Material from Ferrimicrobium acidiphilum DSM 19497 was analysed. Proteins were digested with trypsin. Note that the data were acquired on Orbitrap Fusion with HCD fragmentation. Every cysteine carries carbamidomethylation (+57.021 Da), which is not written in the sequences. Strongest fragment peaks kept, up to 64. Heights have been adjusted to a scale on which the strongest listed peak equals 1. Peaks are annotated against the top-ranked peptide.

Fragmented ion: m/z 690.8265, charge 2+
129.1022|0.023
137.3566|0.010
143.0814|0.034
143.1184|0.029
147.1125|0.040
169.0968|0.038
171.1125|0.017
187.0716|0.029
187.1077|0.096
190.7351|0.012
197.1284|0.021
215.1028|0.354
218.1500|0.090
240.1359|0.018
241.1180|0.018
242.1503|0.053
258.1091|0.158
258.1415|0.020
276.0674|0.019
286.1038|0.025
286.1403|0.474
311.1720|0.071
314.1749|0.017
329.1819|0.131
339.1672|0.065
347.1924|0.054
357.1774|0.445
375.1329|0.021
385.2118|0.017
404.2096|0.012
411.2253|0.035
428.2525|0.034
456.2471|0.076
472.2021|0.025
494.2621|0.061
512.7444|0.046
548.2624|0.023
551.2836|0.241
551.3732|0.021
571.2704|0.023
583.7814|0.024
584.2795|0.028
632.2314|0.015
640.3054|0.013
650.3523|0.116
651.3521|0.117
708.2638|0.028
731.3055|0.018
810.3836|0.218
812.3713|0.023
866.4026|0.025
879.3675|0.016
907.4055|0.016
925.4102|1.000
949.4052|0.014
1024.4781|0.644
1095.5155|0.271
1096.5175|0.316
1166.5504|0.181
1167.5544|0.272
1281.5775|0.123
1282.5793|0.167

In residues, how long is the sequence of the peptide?
Length: 13 residues.

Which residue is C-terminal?
Lysine (K).

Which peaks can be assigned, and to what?
129.1022	y1-H2O
143.0814	AA internal
143.1184	AV-CO internal
147.1125	y1
171.1125	AV internal
187.0716	DA internal
187.1077	a2
215.1028	b2
218.1500	y2
242.1503	AAV internal
258.1091	DAA internal
276.0674	DC internal
286.1403	b3
329.1819	y3-H2O
339.1672	b4-H2O
347.1924	y3
357.1774	b4
375.1329	VDC internal
428.2525	a5
456.2471	b5
494.2621	y4
512.7444	y9^2+
548.2624	y10^2+
551.2836	y5
571.2704	b6
583.7814	y11^2+
584.2795	y11^2+ 13C
650.3523	y6
731.3055	b7
810.3836	y7
907.4055	y8-H2O
925.4102	y8
1024.4781	y9
1095.5155	y10
1096.5175	y10 13C
1166.5504	y11
1281.5775	y12
1282.5793	y12 13C

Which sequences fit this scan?
1. VDAAVDCVGFEAK, high, 99%